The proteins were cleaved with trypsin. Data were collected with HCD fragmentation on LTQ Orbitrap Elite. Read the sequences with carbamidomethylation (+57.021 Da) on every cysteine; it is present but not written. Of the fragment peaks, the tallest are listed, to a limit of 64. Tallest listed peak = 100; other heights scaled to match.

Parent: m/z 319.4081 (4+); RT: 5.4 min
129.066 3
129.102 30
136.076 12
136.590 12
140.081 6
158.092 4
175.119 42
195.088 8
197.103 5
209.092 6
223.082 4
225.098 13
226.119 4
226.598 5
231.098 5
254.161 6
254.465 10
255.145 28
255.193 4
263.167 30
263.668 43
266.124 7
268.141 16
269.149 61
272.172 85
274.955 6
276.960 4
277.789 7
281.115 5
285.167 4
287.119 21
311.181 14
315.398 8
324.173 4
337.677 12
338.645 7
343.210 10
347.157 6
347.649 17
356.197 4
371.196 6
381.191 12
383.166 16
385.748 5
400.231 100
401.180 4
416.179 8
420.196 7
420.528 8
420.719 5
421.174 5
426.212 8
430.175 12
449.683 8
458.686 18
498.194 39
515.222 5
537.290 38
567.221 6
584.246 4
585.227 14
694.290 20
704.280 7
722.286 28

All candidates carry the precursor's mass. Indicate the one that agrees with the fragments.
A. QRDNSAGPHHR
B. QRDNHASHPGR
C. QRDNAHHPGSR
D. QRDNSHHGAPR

Answer D: QRDNSHHGAPR.

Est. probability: 99%
Peak assignments:
internal GA	129.066
y2++	136.590
y1-NH3	158.092
y1	175.119
internal HG	195.088
internal SH-CO	197.103
internal SH	225.098
internal GAP	226.119
y2-H2O	254.161
y7+++	254.465
y2-NH3	255.145
internal HGA	266.124
b2-NH3	268.141
y5++	269.149
y2	272.172
b2	285.167
y6++	337.677
y3	343.210
y7++	381.191
b3-NH3	383.166
y4	400.231
y5	537.290
b5-NH3	584.246